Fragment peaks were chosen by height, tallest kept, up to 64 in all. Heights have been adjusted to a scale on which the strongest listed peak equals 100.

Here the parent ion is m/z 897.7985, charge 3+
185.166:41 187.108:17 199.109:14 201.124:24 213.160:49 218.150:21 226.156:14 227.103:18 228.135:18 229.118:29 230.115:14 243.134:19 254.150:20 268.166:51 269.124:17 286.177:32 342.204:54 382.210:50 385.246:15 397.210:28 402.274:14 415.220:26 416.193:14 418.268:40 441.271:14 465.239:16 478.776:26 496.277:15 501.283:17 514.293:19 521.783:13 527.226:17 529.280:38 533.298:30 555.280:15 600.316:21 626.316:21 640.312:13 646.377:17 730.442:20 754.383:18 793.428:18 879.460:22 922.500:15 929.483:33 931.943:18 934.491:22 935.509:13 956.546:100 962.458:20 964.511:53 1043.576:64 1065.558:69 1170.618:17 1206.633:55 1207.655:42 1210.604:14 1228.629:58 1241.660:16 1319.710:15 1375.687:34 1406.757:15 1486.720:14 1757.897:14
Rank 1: VLEVYTTQPGVQFYTGNFLDGTLK as its M+1 isotope, 0.90
Modified residues: none
Elemental formula: C125H188N28O38
Theoretical neutral mass: 2689.3639 Da
Organism: Homo sapiens
Residues whose order the peaks leave open: V1-L2, Y5-Q8, P9-Q12, G16-F18, G21-K24
Labelled peaks:
a2 185.166
y4-NH3 2+ 201.124
b2 213.160
internal-PGV 254.150
b3 342.204
internal-QPGV 382.210
y4 418.268
b4 441.271
internal-PGVQF 529.280
y5 533.298
y6 646.377
b8 934.491
y9 964.511
y10 1065.558
y11-H2O 1210.604
y11 1228.629
y12 1375.687
y13-NH3 1486.720

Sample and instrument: The sample was taken from Homo sapiens. Sample details: material: colon mucosa biopsy; clinical group: rheumatoid arthritis, gastrointestinal healthy; method: label-free LC-MS/MS, Q Exactive Plus, positive DDA. The proteins were cleaved with trypsin. These are HCD spectra.